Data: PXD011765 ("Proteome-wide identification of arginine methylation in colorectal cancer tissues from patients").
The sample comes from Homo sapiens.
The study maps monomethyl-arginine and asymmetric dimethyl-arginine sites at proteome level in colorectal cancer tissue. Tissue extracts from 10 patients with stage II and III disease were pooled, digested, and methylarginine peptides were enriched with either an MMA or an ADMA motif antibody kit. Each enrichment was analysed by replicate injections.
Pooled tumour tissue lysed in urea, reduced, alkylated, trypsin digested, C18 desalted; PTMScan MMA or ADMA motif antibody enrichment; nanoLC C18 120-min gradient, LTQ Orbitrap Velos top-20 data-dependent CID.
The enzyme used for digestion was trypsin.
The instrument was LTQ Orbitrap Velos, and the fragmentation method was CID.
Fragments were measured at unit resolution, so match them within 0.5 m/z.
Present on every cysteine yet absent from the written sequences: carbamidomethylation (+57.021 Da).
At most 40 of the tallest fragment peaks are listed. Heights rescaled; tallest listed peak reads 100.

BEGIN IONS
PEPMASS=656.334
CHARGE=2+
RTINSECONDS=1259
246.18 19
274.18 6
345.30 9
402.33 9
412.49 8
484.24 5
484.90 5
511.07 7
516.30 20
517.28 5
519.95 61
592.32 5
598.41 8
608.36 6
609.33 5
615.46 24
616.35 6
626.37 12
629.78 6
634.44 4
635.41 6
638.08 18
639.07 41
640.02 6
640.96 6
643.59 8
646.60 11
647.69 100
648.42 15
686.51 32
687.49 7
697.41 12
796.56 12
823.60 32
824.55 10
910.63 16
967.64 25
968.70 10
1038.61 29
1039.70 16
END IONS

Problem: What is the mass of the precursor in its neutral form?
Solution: 1310.653 Da, found by subtracting 1.00728 from the m/z and multiplying the difference by 2.

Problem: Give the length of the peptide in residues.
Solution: The peptide is 13 residues long.

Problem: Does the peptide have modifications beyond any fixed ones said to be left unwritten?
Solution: No, nothing to report.

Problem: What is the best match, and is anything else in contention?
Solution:
1) CIAGSHAVNGVAR (0.99)

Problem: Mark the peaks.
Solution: y2 or a2 246.18 | b2 274.18 | b3 or y3 345.30 | b4 or y4 402.33 | y8^2 412.49 | y11-H2O^2 511.07 | y5 516.30 | y5 M+1 517.28 | y11^2 519.95 | b6-H2O 608.36 | y6 615.46 | y6 M+1 616.35 | b6 626.37 | p-H2O^2 647.69 | y7 686.51 | y7 M+1 687.49 | b7 697.41 | b8 796.56 | y8 823.60 | y8 M+1 824.55 | y9 910.63 | y10 967.64 | y10 M+1 968.70 | y11 1038.61 | y11 M+1 1039.70

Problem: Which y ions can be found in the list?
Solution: y5, y6, y7, y8, y9, y10 and y11.

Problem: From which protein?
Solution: Glycogen phosphorylase, muscle form (PYGM, P11217), residues 446 to 458 (not unique: other genes encoding it, 1).

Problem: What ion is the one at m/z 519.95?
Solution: Assignment for m/z 519.95: y11^2, i.e. the last 11 residues (AGSHAVNGVAR), charge 2+.

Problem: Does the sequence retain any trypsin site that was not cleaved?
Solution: There are none.